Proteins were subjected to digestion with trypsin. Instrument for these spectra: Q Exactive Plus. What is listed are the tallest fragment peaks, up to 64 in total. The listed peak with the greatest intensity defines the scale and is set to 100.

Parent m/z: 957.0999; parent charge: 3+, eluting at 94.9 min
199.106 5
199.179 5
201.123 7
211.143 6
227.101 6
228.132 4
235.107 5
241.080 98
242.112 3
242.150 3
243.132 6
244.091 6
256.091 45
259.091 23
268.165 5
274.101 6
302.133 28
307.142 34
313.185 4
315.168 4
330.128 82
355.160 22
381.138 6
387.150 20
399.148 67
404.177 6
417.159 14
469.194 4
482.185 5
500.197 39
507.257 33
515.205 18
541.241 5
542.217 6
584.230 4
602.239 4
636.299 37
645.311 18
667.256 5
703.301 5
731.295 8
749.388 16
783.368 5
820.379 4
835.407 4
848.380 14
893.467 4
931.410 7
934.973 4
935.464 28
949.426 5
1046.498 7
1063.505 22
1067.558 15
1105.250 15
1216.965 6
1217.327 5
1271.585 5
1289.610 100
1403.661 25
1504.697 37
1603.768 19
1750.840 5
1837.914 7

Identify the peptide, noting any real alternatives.
[+42.0106]-TDASTPSSDQSFVTNPEQWLESLC[+57.0215]K [secure, 99%]

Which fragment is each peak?
199.106 internal TP | 201.123 internal VT | 227.101 internal PE | 235.107 internal SF | 241.080 b2-H2O | 243.132 internal LE | 244.091 internal DQ | 256.091 internal DAS-H2O | 259.091 b2 | 274.101 internal DAS | 302.133 a3 | 307.142 y2 | 330.128 b3 | 355.160 internal PEQ | 387.150 internal PSSD | 399.148 b4-H2O | 417.159 b4 | 500.197 b5-H2O | 507.257 y4 | 515.205 internal PSSDQ | 541.241 internal PEQW | 602.239 internal PSSDQS | 636.299 y5 | 645.311 y10(2+) | 749.388 y6 | 783.368 internal PEQWLE | 935.464 y7 | 1046.498 y8-NH3 | 1289.610 y10 | 1403.661 y11 | 1504.697 y12 | 1603.768 y13 | 1750.840 y14

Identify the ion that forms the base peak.
The ion y10 gives the peak at m/z 1289.610; it corresponds to the last 10 residues (PEQWLESLCK), charge 1+.

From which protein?
Uncharacterized protein (PTTT1_LOCUS38436, A0A8J9TBB1), residues 2 to 26.